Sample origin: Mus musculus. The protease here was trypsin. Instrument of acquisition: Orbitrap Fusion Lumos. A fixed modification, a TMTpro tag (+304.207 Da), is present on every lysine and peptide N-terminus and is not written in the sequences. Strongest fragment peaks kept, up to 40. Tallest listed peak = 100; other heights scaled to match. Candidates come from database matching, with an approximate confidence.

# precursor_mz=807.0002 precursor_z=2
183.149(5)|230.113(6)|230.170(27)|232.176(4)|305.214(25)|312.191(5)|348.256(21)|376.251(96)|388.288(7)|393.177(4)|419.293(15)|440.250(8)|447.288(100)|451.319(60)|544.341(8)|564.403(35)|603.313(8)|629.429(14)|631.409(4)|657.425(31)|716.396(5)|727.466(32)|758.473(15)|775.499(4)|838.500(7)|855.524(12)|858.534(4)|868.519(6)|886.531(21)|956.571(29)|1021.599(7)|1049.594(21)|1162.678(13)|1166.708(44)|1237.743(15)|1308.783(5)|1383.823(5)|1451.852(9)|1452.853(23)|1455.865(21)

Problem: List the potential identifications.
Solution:
1. AAPITQYLK (confidence 0.99)

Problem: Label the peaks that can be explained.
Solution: int TQ = 230.113; tag ion = 305.214; int PIT = 312.191; a1 = 348.256; b1 = 376.251; int TQY = 393.177; a2 = 419.293; int PITQ = 440.250; b2 = 447.288; y1 = 451.319; b3 = 544.341; y2 = 564.403; int PITQY = 603.313; a4 = 629.429; b4 = 657.425; int PITQYL = 716.396; y3 = 727.466; b5 = 758.473; y4-17 = 838.500; y4 = 855.524; a6 = 858.534; b6-18 = 868.519; b6 = 886.531; y5 = 956.571; a7 = 1021.599; b7 = 1049.594; b8 = 1162.678; y7 = 1166.708; y8 = 1237.743

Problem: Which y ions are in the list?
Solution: y1, y2, y3, y4, y5, y7 and y8.

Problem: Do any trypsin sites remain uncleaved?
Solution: No.

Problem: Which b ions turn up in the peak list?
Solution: b1, b2, b3, b4, b5, b6, b7 and b8.

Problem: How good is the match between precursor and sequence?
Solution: The deviation from the calculated m/z of 806.9995 is +0.8 ppm.